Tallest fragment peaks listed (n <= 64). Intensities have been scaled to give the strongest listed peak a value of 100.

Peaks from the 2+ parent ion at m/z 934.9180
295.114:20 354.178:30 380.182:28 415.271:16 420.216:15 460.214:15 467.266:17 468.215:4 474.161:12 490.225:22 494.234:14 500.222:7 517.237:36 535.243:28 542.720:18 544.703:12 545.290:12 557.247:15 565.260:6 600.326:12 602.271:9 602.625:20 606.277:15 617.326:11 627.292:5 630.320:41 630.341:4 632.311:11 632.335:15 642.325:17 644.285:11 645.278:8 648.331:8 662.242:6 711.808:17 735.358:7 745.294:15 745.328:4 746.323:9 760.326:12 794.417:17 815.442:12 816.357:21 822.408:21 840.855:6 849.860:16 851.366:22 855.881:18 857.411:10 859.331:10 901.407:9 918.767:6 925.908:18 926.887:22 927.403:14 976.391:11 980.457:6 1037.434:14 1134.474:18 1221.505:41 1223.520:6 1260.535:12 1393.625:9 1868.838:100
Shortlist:
#1 GINYSISSAC[Carbamidomethyl]ATSAHC[Carbamidomethyl]IG, 99%
Chemical formula: C76H121N23O28S2; Precursor mass error: +1.2 ppm; Share of listed intensity explained: 30%; Bonds covered: 11 of 17; Source protein: 3-oxoacyl-[acyl-carrier-protein] synthase 1 (CCNA_03835, A0A0H3CCM3); Position in protein: 152-169; Protein's organism: Caulobacter vibrioides; Peptide ends: one end was not made by the enzyme; Order taken from the database: G1-I2, N3-S5, A14-C16, I17-G18
Peak identities: b6-18 at 630.320 | y12 at 1221.505 | b5-18 at 517.237 | b5 at 535.243 | y8 at 816.357 | b8 at 822.408 | p-18^2 at 925.908 | y11 at 1134.474 | y16^2 at 849.860 | y5 at 557.247 | y9 at 976.391 | y6 at 644.285 | b6 at 648.331 | b7 at 735.358 | b16^2 at 840.855 | y7 at 745.328

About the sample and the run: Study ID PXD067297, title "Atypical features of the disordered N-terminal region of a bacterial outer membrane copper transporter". The origin of the sample is Caulobacter vibrioides NA1000. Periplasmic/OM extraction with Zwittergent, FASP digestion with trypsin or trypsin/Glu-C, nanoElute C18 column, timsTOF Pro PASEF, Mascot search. Digestion of the proteins employed trypsin. The instrument used was timsTOF Pro.